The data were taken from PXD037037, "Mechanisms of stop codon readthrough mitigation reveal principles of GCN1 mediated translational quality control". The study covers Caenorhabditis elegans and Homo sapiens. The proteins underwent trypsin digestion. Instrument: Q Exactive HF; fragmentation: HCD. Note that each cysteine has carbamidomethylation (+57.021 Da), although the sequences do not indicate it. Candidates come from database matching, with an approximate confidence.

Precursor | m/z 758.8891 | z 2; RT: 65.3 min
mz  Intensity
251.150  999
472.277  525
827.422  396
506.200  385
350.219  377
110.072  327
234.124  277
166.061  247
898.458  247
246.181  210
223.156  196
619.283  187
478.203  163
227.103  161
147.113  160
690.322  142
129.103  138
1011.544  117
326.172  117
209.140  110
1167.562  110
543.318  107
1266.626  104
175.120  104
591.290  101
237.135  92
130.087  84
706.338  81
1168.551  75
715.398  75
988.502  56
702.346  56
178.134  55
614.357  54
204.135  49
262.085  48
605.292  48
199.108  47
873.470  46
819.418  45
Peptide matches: no reliable match
Measured neutral mass: 1515.764 Da